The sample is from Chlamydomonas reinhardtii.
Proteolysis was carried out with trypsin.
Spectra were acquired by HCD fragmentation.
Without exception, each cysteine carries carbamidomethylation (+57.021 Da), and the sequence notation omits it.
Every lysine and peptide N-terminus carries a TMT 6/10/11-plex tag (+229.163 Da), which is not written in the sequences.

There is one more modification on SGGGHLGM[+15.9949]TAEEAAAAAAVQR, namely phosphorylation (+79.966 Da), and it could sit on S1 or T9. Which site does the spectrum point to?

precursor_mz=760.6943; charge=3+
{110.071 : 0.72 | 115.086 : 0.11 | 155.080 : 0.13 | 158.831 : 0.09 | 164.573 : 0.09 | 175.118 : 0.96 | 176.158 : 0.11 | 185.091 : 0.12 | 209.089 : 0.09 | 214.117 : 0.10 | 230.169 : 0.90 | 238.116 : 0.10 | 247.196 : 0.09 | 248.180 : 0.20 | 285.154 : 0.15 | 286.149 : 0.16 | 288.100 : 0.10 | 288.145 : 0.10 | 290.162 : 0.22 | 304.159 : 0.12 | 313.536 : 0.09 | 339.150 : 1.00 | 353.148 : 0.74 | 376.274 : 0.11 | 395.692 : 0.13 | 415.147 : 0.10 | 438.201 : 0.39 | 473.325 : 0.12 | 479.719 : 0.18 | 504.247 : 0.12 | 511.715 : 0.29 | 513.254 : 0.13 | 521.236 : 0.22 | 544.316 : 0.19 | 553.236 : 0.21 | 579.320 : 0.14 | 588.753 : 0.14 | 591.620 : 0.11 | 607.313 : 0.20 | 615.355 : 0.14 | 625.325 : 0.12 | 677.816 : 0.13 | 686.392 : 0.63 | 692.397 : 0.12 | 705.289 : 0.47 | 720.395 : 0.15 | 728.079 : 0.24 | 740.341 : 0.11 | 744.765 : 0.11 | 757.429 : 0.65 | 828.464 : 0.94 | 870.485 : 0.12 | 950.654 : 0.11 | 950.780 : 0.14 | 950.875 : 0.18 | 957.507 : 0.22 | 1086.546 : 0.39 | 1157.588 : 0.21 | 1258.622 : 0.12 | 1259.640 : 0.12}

The modification resides on S1; written in full, S[+79.9663]GGGHLGM[+15.9949]TAEEAAAAAAVQR. b5++ at 353.148, b7++ at 438.201 and b5 at 705.289 will fit S1 but will not fit T9.

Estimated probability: 99%
Fragment ions:
y1: 175.118
y9: 828.464
intact tag: 230.169
b5++: 353.148
imm(H): 110.071
y8: 757.429
y7: 686.392
b5: 705.289
b7++: 438.201
y11: 1086.546
b8++: 511.715
y10: 957.507
b9-H2O++: 553.236
y12: 1157.588
b5-H3PO4: 607.313
y5: 544.316
y2-NH3: 286.149
AAAA internal: 285.154
b6-H3PO4: 720.395
y6: 615.355
b10-H2O++: 588.753
b12-H3PO4++: 677.816
b9-H3PO4++: 513.254
b5-H3PO4++: 304.159
AAA internal: 214.117